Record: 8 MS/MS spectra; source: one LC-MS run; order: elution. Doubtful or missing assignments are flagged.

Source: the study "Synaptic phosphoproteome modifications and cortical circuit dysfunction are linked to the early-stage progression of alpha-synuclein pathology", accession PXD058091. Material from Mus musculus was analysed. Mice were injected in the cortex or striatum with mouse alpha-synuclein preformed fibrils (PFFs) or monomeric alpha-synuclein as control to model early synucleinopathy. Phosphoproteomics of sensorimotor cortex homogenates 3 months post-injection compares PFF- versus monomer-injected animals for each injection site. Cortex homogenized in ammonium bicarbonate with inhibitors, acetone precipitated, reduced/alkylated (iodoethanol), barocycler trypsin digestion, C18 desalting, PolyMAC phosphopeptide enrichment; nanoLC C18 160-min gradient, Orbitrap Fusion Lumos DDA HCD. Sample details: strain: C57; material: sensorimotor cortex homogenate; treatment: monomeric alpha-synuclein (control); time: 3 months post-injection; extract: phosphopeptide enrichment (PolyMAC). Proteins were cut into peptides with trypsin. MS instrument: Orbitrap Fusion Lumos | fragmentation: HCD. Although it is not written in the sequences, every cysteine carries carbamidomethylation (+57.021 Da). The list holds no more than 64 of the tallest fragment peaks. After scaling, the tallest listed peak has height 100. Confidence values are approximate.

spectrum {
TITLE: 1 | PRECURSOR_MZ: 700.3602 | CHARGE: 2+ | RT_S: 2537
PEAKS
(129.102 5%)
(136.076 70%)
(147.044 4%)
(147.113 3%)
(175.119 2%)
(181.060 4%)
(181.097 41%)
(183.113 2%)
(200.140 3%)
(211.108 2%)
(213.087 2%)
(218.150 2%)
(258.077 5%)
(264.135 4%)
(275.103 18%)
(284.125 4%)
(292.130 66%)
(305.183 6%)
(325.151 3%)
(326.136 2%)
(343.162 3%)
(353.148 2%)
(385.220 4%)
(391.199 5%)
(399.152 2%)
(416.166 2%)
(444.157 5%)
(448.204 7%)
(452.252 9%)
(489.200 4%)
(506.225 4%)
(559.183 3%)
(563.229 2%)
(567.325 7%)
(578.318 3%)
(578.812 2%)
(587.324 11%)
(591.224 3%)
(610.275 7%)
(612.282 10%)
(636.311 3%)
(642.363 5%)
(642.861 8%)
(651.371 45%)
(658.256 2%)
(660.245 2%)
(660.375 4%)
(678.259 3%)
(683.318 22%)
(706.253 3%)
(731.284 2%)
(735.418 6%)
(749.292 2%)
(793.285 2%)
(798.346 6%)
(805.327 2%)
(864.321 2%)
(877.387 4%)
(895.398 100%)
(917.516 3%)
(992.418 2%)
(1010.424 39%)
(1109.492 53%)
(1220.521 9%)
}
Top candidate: RIDIS[Phospho]PSTFRK
Assignment confidence: probable
Precursor mass error: +2.7 ppm
Cleavages seen: 3 of 10
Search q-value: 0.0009
Peaks accounted for:
651.371 precursor-H3PO4++
567.325 b(5)-H3PO4+
735.418 y(6)+
129.102 y(1)-H2O+
385.220 b(3)+
147.113 y(1)+
578.318 b(10)-H3PO4++
917.516 y(8)-H3PO4+
Looks chimeric with: YQVDPDACFSAK (2+, m/z 700.81): y(2)+ 218.150, b(2)+ 292.130, y(3)+ 305.183, b(3)+ 391.199, y(4)+ 452.252, b(4)+ 506.225, y(5)+ 612.282, y(6)+ 683.318, y(7)+ 798.346, y(8)+ 895.398, y(9)+ 1010.424, y(10)+ 1109.492

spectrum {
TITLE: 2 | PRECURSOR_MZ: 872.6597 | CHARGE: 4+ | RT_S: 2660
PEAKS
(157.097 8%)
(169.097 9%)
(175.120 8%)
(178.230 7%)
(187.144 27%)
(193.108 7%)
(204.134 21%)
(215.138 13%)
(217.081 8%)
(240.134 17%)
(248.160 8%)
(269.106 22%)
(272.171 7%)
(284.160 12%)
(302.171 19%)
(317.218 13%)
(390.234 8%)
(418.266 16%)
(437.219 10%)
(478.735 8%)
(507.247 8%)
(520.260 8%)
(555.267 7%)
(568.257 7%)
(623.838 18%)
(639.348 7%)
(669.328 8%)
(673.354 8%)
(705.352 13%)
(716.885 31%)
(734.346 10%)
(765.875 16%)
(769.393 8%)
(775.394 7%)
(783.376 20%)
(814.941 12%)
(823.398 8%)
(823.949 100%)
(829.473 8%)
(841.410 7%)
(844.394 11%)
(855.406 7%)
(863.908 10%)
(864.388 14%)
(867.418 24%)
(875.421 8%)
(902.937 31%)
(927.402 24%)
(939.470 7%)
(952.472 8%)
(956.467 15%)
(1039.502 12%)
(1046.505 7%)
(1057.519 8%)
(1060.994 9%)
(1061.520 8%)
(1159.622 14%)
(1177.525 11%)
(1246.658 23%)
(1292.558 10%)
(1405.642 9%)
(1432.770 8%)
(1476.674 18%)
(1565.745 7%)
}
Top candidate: AEDGPAKEEPKQADVPAAVTDAAATT[Phospho]PAAEDAATK
Assignment confidence: probable
Precursor mass error: +1.7 ppm
Cleavages seen: 8 of 34
Peaks accounted for:
902.937 b(18)++
927.402 b(9)+
867.418 b(17)++
783.376 b(15)++
302.171 y(3)-NH3+
240.134 internal PAA
956.467 y(10)-H3PO4+
437.219 y(9)++
390.234 y(4)+
1057.519 y(11)-H3PO4+
952.472 b(19)++
248.160 y(2)+
478.735 y(10)-H3PO4++
1565.745 b(15)+
639.348 internal PKQADV
Looks chimeric with: HMALDMGNEIDTQNR (2+, m/z 872.89): y(1)+ 175.120, b(2)+ 269.106, b(5)+ 568.257, y(7)+ 875.421, y(10)+ 1177.525, y(11)+ 1292.558, y(12)+ 1405.642, y(13)+ 1476.674

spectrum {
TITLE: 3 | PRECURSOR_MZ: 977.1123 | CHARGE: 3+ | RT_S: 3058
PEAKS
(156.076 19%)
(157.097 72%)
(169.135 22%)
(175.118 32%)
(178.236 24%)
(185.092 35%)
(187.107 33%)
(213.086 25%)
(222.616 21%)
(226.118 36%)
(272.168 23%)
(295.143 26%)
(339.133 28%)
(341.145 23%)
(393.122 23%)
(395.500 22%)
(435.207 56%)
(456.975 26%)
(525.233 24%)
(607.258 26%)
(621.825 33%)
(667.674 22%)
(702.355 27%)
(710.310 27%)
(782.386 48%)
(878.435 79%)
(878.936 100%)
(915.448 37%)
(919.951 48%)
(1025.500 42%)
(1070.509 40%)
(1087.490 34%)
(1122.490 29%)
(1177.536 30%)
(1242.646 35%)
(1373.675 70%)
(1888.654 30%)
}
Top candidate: SPPDQSAVPNT[Phospho]PPSTPVKLEEAGDGCAK
Assignment confidence: probable
Precursor mass error: -2.1 ppm
Cleavages seen: 7 of 27
Peaks accounted for:
878.936 y(17)++ 13C
878.435 y(17)++
157.097 a(2)+
1373.675 y(13)+
435.207 y(4)+
919.951 y(18)-H3PO4++
1025.500 y(20)-H3PO4++
185.092 b(2)+
1177.536 y(11)+
607.258 y(6)+
525.233 b(5)+
341.145 internal PDQ

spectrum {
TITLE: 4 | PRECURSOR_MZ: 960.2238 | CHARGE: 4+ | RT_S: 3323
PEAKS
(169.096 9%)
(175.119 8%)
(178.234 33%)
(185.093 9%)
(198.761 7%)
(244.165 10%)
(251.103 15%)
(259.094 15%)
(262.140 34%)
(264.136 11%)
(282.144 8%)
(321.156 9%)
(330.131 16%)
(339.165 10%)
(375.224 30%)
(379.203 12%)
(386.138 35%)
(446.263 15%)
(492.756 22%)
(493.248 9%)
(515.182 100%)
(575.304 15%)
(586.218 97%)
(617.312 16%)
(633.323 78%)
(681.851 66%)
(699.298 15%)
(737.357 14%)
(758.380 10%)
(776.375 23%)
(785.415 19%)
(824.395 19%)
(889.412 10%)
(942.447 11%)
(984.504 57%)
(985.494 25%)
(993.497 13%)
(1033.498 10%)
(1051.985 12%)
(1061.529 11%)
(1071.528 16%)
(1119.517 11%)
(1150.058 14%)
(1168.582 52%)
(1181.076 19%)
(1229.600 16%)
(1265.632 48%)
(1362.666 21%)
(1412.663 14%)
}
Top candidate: SSGGTPLHSPLHTPRAS[Phospho]PTGTPGTTPPPSPGGGVGGAAWR
Assignment confidence: outside chance
Alternatives: SSGGTPLHSPLHT[Phospho]PRASPTGTPGTTPPPSPGGGVGGAAWR - outside chance; SSGGTPLHSPLHTPRASPTGT[Phospho]PGTTPPPSPGGGVGGAAWR - outside chance; SSGGTPLHS[Phospho]PLHTPRASPTGTPGTTPPPSPGGGVGGAAWR - outside chance
Peaks accounted for, assuming the first:
633.323 y(14)++
681.851 y(15)++
984.504 y(11)+
1168.582 y(13)+
1265.632 y(14)+
492.756 y(11)++
1362.666 y(15)+
824.395 b(9)+
617.312 y(6)+
1071.528 y(12)+
1229.600 b(25)-H2O++
737.357 b(8)+
1051.985 b(21)-NH3++
264.136 internal PPS-H2O
339.165 internal PSPG
282.144 internal PPS
175.119 y(1)+

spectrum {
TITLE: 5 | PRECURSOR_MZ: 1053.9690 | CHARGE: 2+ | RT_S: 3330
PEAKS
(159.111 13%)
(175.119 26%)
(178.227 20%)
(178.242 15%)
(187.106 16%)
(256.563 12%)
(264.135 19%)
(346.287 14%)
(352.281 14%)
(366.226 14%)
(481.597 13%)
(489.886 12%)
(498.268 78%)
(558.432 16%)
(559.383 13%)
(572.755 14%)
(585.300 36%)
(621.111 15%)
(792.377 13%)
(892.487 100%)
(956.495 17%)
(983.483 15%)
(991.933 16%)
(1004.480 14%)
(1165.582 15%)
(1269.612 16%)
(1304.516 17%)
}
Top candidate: SVLSGDDS[Phospho]TGSEPPLSPPER
Assignment confidence: outside chance
Alternatives: SVLS[Phospho]GDDSTGSEPPLSPPER - outside chance; SVLSGDDST[Phospho]GSEPPLSPPER - outside chance
Peaks accounted for, assuming the first:
892.487 y(8)+
498.268 y(4)+
585.300 y(5)+
175.119 y(1)+
187.106 b(2)+
1165.582 y(11)+
159.111 a(2)+

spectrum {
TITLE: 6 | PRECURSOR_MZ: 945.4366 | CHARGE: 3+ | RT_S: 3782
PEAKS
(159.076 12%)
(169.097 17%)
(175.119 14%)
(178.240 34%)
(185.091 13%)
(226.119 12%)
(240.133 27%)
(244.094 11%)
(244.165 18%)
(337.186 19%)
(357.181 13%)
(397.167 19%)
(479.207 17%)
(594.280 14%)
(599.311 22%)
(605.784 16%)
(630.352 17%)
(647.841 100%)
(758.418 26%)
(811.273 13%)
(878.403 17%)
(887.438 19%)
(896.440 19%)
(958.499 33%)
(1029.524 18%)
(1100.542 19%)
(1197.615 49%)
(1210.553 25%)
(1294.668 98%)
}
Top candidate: QMHVSS[Phospho]VDYGNELPPAAAEQPTSIGR
Assignment confidence: uncertain
Alternatives: QMHVS[Phospho]SVDYGNELPPAAAEQPTSIGR - outside chance; QMHVSSVDY[Phospho]GNELPPAAAEQPTSIGR - outside chance
Peaks accounted for, assuming the first:
647.841 y(13)++
1294.668 y(13)+
1197.615 y(12)+
958.499 y(9)+
240.133 internal PAA
758.418 y(7)+
1210.553 y(23)-H2O++
599.311 y(12)++
337.186 internal PPAA
397.167 b(3)+
1029.524 y(10)+
630.352 y(6)+
479.207 b(4)-NH3+
169.097 internal PA
175.119 y(1)+
226.119 internal QP
244.094 internal NE

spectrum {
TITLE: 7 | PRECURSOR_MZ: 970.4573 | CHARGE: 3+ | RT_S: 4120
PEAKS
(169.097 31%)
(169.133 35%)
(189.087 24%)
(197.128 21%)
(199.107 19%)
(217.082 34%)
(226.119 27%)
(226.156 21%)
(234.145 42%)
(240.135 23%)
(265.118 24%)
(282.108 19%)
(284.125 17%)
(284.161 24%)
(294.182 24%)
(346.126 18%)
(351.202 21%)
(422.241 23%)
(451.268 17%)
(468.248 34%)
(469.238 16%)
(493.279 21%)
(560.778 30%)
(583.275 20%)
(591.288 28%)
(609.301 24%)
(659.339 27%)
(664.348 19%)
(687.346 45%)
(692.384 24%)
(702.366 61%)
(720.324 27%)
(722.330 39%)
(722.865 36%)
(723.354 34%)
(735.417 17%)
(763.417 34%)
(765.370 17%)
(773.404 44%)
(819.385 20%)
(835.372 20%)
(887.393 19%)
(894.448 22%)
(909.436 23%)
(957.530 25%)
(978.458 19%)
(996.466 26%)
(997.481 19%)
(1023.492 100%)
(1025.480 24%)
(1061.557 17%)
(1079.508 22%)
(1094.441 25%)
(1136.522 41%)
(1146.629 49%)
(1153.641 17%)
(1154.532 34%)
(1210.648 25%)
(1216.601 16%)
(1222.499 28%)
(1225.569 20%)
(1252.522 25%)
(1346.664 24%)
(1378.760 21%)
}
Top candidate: TSLPQHVMEPPVGAAAAGTSGSS[Phospho]LDSFSK
Assignment confidence: favoured
Alternatives: TSLPQHVMEPPVGAAAAGTSGS[Phospho]SLDSFSK - outside chance
Peaks accounted for, assuming the first:
1023.492 b(9)+
687.346 b(13)++
234.145 y(2)+
722.330 internal PQHVME
722.865 b(14)++
468.248 y(4)+
763.417 b(7)+
1154.532 y(12)-H3PO4+
560.778 b(10)++
996.466 y(10)-H3PO4+
1252.522 y(12)+
1094.441 y(10)+
284.161 b(3)-H2O+
609.301 b(11)++
189.087 b(2)+
294.182 internal PPV
422.241 internal PPVGA
909.436 y(9)-H3PO4+
894.448 b(8)+
351.202 internal PPVG
493.279 internal PPVGAA
1225.569 y(13)-H3PO4+
583.275 y(5)+
664.348 b(6)+
765.370 y(7)-H3PO4+
735.417 a(7)+

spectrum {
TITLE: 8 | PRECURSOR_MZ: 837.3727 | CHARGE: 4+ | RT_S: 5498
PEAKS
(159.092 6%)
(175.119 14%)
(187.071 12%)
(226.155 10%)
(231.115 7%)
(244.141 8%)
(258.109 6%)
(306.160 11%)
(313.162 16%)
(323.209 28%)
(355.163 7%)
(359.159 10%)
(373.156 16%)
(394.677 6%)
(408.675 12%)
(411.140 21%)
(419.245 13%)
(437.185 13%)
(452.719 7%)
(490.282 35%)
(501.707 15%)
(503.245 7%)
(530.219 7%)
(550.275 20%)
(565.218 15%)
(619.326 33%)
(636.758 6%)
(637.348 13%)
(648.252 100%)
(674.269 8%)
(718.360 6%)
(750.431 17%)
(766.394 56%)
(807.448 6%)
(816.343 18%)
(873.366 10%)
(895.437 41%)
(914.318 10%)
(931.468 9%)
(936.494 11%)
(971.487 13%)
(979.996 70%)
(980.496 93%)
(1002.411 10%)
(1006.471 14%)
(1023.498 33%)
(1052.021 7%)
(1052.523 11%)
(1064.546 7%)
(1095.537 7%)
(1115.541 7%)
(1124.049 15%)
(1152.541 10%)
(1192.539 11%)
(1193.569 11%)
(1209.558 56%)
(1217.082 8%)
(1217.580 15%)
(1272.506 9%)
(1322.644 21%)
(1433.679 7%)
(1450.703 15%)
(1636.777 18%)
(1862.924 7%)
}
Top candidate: SRS[Phospho]PGT[Phospho]PAGEGSGSPPKWQIGEQEFEALMR
Assignment confidence: secure
Precursor mass error: +2.7 ppm
Cleavages seen: 22 of 29
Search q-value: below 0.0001
Peaks accounted for:
648.252 b(6)-H3PO4+
980.496 y(16)++ 13C
979.996 y(16)++
1209.558 y(10)+
766.394 y(6)+
895.437 y(7)+
490.282 y(4)+
1023.498 y(8)+
619.326 y(5)+
323.209 internal PPK
411.140 b(3)+
1322.644 y(11)+
1636.777 y(13)+
816.343 b(8)-H3PO4+
750.431 internal PPKWQI
313.162 b(3)-H3PO4+
373.156 b(7)-H3PO4++
565.218 b(5)+
1450.703 y(12)+
501.707 b(10)-H3PO4++
1217.580 y(22)++ 13C
1124.049 y(20)++
175.119 y(1)+
1006.471 y(8)-NH3+
971.487 y(16)-NH3++
637.348 internal PPKWQ
419.245 y(3)+
437.185 b(9)-H3PO4++
408.675 b(8)-H3PO4++
187.071 internal GE
306.160 y(2)+
1192.539 y(10)-NH3+
1052.523 y(18)++ 13C
1152.541 y(9)+
1002.411 b(10)-H3PO4+
914.318 b(8)+
226.155 internal PK
873.366 b(9)-H3PO4+
931.468 y(15)++
244.141 b(2)+
1217.082 y(22)++
355.163 internal PAGE
530.219 b(11)-H3PO4++
1115.541 y(20)-NH3++
1052.021 y(18)++
1095.537 y(19)++
503.245 y(8)-H2O++
1433.679 y(12)-NH3+
258.109 internal EQ
159.092 W immonium